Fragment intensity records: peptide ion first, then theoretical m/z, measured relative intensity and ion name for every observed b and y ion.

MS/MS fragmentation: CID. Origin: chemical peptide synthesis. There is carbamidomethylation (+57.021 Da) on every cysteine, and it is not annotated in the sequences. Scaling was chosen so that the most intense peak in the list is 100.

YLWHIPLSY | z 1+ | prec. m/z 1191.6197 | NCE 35
479.250 3 y4
592.334 2 y5
600.293 19 b4
713.377 100 b5
729.393 3 y6
810.430 1 b6
915.472 3 y7
923.514 4 b7
1010.546 10 b8

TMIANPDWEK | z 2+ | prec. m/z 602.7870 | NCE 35
233.095 27 b2
276.155 2 y2
346.180 19 b3
417.217 15 b4
462.235 6 y3
486.743 21 y8^2+
531.260 19 b5
552.263 4 y9^2+
577.262 2 y4
674.314 51 y5
743.339 3 b7
788.357 47 y6
859.394 68 y7
929.419 4 b8
972.479 100 y8
1058.461 4 b9

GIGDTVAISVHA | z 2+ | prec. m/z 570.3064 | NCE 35
171.113 3 b2
227.114 12 y2
228.134 3 b3
299.171 3 y6^2+
326.182 6 y3
343.161 12 b4
399.229 2 y8^2+
413.214 100 y4
444.209 22 b5
485.254 5 y10^2+
525.783 36 b11^2+
526.298 56 y5
541.796 43 y11^2+
543.277 64 b6
597.336 93 y6
614.314 20 b7
696.404 38 y7
727.398 66 b8
797.452 28 y8
814.430 5 b9
912.479 6 y9
913.499 5 b10
969.500 55 y10

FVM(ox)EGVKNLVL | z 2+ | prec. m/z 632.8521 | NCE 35
231.170 5 y2
343.234 1 y6^2+
394.180 3 b3
461.229 1 b8^2+
509.784 8 y9^2+
517.771 51 b9^2+
523.222 3 b4
559.318 6 y10^2+
567.305 100 b10^2+
580.244 2 b5
586.392 10 y5
679.312 42 b6
685.461 1 y6
742.482 3 y7
807.407 3 b7
871.525 3 y8
921.450 3 b8
1018.560 2 y9
1034.534 25 b9
1133.602 4 b10

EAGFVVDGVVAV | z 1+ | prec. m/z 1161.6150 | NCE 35
387.260 3 y4
504.245 1 b5
559.309 4 y6
603.314 8 b6
658.377 5 y7
718.341 11 b7
757.445 15 y8
775.362 18 b8
874.430 88 b9
961.535 2 y10
973.499 100 b10
1044.536 100 b11

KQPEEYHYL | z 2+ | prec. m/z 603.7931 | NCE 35
257.161 9 b2
295.165 12 y2
298.147 2 y4^2+
354.214 2 b3
362.669 2 y5^2+
388.185 1 b6^2+
427.190 5 y6^2+
432.224 10 y3
456.714 41 b7^2+
475.716 13 y7^2+
483.256 4 b4
538.246 65 b8^2+
539.746 8 y8^2+
595.287 41 y4
612.299 4 b5
724.330 5 y5
775.362 8 b6
853.373 2 y6
912.421 27 b7
950.425 100 y7
1078.484 6 y8

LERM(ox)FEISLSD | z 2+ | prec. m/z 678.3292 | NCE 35
221.077 24 y2
243.134 2 b2
334.161 8 y3
347.173 2 b5^2+
399.235 7 b3
411.694 4 b6^2+
421.193 22 y4
468.236 54 b7^2+
511.752 38 b8^2+
534.277 17 y5
546.270 21 b4
557.266 7 y9^2+
568.294 56 b9^2+
611.810 74 b10^2+
621.787 17 y10^2+
663.320 15 y6
693.339 9 b5
810.388 4 y7
822.381 33 b6
935.466 100 b7
957.423 4 y8
1022.498 39 b8
1113.525 3 y9
1135.582 39 b9

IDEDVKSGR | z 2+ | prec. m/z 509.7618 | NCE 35
175.119 3 y1
229.118 19 b2
232.140 3 y2
273.672 12 y5^2+
319.172 38 y3
331.185 8 y6^2+
358.161 8 b3
394.195 3 b7^2+
395.706 96 y7^2+
422.706 1 b8^2+
447.267 71 y4
453.220 100 y8^2+
473.188 31 b4
546.336 42 y5
572.256 12 b5
661.363 24 y6
787.383 3 b7
790.405 17 y7
905.432 11 y8

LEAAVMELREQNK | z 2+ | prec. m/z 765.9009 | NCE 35
243.134 10 b2
261.156 7 y2
314.171 16 b3
385.208 11 b4
389.214 3 y3
458.746 1 y7^2+
484.277 11 b5
507.276 1 b9^2+
518.257 8 y4
524.266 6 y8^2+
573.800 12 y9^2+
609.319 16 y10^2+
615.317 6 b6
635.827 4 b11^2+
644.838 100 y11^2+
674.358 28 y5
692.848 4 b12^2+
709.359 18 y12^2+
744.360 10 b7
787.442 36 y6
857.444 4 b8
916.485 38 y7
1013.545 23 b9
1047.525 88 y8
1142.587 21 b10
1146.594 30 y9
1217.631 8 y10
1270.646 24 b11
1288.668 10 y11
1384.689 12 b12

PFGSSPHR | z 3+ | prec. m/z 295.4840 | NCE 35
156.593 5 y2^2+
175.119 14 y1
205.119 47 y3^2+
245.128 18 b2
248.635 10 y4^2+
302.150 9 b3
312.178 22 y2
320.662 57 y6^2+
355.666 4 b7^2+
389.182 4 b4
394.196 100 y7^2+
409.231 39 y3
476.214 5 b5
496.263 7 y4
583.295 1 y5
640.316 1 y6